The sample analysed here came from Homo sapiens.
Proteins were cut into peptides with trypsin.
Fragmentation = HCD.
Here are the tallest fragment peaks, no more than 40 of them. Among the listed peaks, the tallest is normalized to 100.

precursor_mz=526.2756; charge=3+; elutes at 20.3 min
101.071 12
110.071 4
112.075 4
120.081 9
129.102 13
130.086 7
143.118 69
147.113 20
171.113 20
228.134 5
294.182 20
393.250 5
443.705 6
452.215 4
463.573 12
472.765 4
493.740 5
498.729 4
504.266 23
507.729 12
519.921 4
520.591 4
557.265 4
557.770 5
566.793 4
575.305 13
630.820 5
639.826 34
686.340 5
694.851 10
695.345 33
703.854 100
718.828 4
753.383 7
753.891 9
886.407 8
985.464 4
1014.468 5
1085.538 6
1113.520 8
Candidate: AVQEERTQNQVFK [almost certain]
Molecular formula: C67H109N21O23
Intensity explained: 74%
Protein: Calcium-binding and coiled-coil domain-containing protein 1 (CALCOCO1, Q9P1Z2)
Residues: 439-451
Protein's organism: Homo sapiens
Neutral mass: 1575.805 Da
Assignments: imm. Q = 101.071; imm. F = 120.081; y(1)-H2O+ = 129.102; y(1)-NH3+ = 130.086; a(2)+ = 143.118; y(1)+ = 147.113; b(2)+ = 171.113; int(VQ) = 228.134; y(2)+ = 294.182; y(3)+ = 393.250; y(9)-NH3++ = 566.793; y(9)++ = 575.305; y(10)-H2O++ = 630.820; y(10)++ = 639.826; y(11)-H2O++ = 694.851; b(6)-H2O+ = 695.345; y(11)++ = 703.854; y(12)++ = 753.383; y(12)++ isotope = 753.891